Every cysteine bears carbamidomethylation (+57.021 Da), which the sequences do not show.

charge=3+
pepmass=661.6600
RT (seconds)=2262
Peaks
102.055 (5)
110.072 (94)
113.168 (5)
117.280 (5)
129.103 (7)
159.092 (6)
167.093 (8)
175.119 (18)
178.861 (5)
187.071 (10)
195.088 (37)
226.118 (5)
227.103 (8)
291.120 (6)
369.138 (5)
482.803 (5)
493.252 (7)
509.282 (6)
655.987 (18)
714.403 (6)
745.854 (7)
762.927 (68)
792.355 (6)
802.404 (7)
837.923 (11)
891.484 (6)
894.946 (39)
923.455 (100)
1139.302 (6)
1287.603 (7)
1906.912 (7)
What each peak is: {"y1 +R": 175.119, "y12^2": 802.404, "y13^2 +A": 837.923, "y14^2 +N": 894.946, "y15^2 +G": 923.455, "b2 +HG": 195.088, "b5 +NAL": 493.252, "y10-NH3": 1287.603, "b3-H2O": 291.120, "a2": 167.093, "parent-NH3^3": 655.987, "E immonium": 102.055, "H immonium": 110.072, "W immonium": 159.092}
Best match: HGNALWLNERECSIQR [high]
Mods: only the fixed ones | Molecular formula: C83H131N29O26S | Precursor mass error: +2.1 ppm | Intensity explained: 69% | Backbone bonds with an ion: 6 of 15 | Protein: Propionyl-CoA carboxylase alpha chain, mitochondrial (PCCA, P05165) | Observed mass: 1981.958 Da

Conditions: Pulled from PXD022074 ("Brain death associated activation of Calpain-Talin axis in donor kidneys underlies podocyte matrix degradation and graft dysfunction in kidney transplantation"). Sample origin: Homo sapiens. The study asks whether proteolytic degradation of podocyte cytoskeletal proteins in kidneys donated after brain death relates to post-transplant graft dysfunction. Pooled donor kidney biopsies from suboptimal and good outcome groups were separated by SDS-PAGE, and gel lanes were cut into slices for protein topography and migration analysis (PROTOMAP). Each pool was run in two aliquot lanes. Sample details: run type: fraction series; material: kidney cortex biopsy, pooled; fraction: gel slice 10. enzyme=trypsin. The peptides were measured on Q Exactive HF.